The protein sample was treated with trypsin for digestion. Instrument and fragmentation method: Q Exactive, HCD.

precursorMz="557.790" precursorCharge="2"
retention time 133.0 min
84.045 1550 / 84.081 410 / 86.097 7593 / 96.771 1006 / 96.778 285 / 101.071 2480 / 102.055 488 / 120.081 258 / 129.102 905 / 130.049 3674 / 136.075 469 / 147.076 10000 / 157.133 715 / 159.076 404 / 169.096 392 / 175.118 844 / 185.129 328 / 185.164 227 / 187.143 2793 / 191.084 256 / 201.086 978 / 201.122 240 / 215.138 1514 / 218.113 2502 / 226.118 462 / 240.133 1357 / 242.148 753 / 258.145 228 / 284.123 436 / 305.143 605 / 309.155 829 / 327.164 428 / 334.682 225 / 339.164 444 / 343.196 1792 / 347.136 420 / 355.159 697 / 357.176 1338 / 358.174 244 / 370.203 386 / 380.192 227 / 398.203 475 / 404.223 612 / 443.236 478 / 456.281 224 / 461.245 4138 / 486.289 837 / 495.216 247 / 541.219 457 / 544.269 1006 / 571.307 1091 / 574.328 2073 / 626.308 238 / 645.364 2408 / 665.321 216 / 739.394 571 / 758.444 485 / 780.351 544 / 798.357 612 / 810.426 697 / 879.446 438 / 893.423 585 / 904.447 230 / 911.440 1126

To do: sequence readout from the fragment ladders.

Precursor record: m/z 557.790 | charge 2+ | neutral mass 1113.565 Da.

The y series is read from the C-terminus and starts from water plus a proton (19.018):
y1 147.076: +128.058 = Q
y2 218.113: +71.037 = A
y3 305.143: +87.030 = S
y ion 544.269: +239.126 = residues left unassigned
MH+ exceeds the last y ion by 570.30, corresponding to residues left unassigned

b ions, from the N-terminus, starting at a proton (1.007):
b2 215.138: +214.131 = a gap that may be L/I + T (this step gives no order)
b3 343.196: +128.058 = Q
b4 456.281: +113.085 = L/I
b5 571.307: +115.026 = D
b7 739.394: +168.087 = a gap that may be A + P (this step gives no order)
b8 810.426: +71.032 = A
MH+ minus water minus the last b ion: 286.14 = residues left unassigned

These steps get as far as [214.131 Da]QLD[168.087 Da]ASAQ, leaving the gaps open. L stands for leucine or isoleucine, which have the same mass.

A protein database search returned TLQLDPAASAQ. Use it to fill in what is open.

214.131 = TL (calculated 214.132)
168.087 = PA (calculated 168.090)
The peptide's calculated mass is 1113.567 Da.

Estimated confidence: very strong, 99%
What each peak is: Q-17 immonium = 84.045; L/I immonium = 86.097; Q immonium = 101.071; y1-17 = 130.049; y1 = 147.076; int(AS) = 159.076; int(PA) = 169.096; a2 = 187.143; y2-17 = 201.086; b2 = 215.138; y2 = 218.113; int(PAA) = 240.133; int(LQ) = 242.148; int(DPA) = 284.123; y3 = 305.143; int(PAAS) = 327.164; b3 = 343.196; int(DPAA) = 355.159; int(QLD) = 357.176; y4-18 = 358.174; int(PAASA) = 398.203; b4 = 456.281; y6 = 544.269; b5 = 571.307; b7 = 739.394; b8 = 810.426; b9-18 = 879.446